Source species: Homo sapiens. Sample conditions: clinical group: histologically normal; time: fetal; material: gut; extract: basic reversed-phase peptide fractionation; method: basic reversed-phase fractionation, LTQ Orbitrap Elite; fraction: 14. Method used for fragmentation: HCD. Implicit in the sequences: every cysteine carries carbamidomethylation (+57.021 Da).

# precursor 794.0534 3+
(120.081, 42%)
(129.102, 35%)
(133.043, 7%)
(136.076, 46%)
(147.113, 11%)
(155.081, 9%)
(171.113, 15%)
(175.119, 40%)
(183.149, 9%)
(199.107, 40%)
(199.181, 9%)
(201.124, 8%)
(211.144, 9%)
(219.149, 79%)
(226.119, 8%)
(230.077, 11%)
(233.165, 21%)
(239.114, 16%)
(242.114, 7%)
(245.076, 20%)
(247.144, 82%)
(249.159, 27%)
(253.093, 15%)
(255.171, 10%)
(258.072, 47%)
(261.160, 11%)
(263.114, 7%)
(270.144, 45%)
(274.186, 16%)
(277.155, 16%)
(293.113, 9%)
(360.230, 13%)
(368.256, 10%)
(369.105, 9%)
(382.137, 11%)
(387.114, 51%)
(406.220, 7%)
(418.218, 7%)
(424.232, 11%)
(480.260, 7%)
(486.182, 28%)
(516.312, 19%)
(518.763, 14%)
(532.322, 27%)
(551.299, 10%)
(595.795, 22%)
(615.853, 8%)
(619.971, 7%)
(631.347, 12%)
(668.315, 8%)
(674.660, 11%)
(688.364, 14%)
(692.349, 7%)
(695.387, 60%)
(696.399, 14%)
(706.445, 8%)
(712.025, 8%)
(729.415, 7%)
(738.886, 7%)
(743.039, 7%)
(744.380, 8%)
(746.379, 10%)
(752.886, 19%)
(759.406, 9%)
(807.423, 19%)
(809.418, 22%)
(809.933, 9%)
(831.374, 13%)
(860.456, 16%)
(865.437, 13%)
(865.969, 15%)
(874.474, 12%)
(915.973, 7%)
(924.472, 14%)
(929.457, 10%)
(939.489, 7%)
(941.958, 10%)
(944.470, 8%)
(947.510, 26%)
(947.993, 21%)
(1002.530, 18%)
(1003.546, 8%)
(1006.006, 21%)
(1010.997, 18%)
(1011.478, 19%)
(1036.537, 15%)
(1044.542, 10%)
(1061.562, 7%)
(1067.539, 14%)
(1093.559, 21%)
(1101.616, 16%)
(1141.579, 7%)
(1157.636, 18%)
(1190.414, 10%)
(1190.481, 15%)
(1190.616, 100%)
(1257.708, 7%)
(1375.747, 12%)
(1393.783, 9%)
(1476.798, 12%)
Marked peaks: {"175.119": "y1 +R", "532.322": "y4 +PLF", "695.387": "y5 +Y", "518.763": "y8^2 +PED", "688.364": "y12^2", "738.886": "y13^2 +T", "807.423": "y14^2 +H", "929.457": "y16^2 +ED", "247.144": "b2 +VF", "360.230": "b3 +L", "595.795": "b10^2", "219.149": "a2", "382.137": "int(EDH)", "424.232": "int(HTGK)", "120.081": "imm(F)", "136.076": "imm(Y)"}
Call: VFLYEDHTGKPGPEDYPLFR
Estimated probability: 0.90
Modifications: none; Precursor mass error: -6.4 ppm; Protein: Collagen alpha-1(V) chain (COL5A1, P20908); Protein's organism: Homo sapiens; Precursor neutral mass: 2379.138 Da